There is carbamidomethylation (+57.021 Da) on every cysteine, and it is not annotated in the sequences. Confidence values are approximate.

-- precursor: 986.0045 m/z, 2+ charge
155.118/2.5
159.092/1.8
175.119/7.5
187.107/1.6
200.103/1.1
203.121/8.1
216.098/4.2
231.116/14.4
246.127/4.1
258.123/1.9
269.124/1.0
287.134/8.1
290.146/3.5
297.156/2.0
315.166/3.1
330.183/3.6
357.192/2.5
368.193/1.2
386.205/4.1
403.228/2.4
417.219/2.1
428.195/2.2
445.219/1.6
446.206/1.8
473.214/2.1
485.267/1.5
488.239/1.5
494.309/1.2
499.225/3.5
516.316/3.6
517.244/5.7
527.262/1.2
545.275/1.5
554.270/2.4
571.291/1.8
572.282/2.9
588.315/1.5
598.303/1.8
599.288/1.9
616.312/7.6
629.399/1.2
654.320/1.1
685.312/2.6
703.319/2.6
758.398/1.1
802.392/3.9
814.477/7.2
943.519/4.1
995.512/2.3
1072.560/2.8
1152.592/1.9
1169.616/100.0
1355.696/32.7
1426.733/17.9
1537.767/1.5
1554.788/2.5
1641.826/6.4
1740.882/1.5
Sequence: VMVSQAWPEEGQILIDR
Probability correct: 99%
PTMs: none; Formula: C87H139N23O27S; Error: +0.7 ppm; Bonds covered: 14 of 16; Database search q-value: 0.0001; Protein: Putative Transcriptional regulator (NVIE_014200, A0A060HK38); Measured neutral mass: 1969.994 Da; Stretches of unproven order: V1-M2, G11-Q12
Identified fragments:
| m/z | ion |
|---|---|
| 159.09 | immonium W |
| 175.12 | y1 |
| 187.11 | VS internal |
| 200.10 | QA internal |
| 203.12 | a2 |
| 216.10 | SQ internal |
| 231.12 | b2 |
| 258.12 | AW internal |
| 269.12 | SQA-H2O internal |
| 287.13 | SQA internal |
| 290.15 | y2 |
| 297.16 | VSQ-H2O internal |
| 315.17 | VSQ internal |
| 330.18 | b3 |
| 386.21 | y3-NH3 |
| 403.23 | y3 |
| 417.22 | b4 |
| 446.21 | MVSQ internal |
| 473.21 | SQAW internal |
| 516.32 | y4 |
| 527.26 | b5-H2O |
| 545.28 | b5 |
| 588.32 | a6 |
| 598.30 | b6-H2O |
| 599.29 | b6-NH3 |
| 616.31 | b6 |
| 629.40 | y5 |
| 802.39 | b7 |
| 814.48 | y7 |
| 943.52 | y8 |
| 1072.56 | y9 |
| 1152.59 | y10-NH3 |
| 1169.62 | y10 |
| 1355.70 | y11 |
| 1426.73 | y12 |
| 1537.77 | y13-NH3 |
| 1554.79 | y13 |
| 1641.83 | y14 |
| 1740.88 | y15 |

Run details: The biological material was derived from Nitrososphaera viennensis EN76. Recorded for this sample: strain: EN76; material: cells; treatment: copper limitation (TETA chelator); time: 13 days; extract: TRIzol protein extract. Cleaved with trypsin. Data were collected on Q Exactive Plus. Charge deconvolution was applied to those fragments whose charge was readable.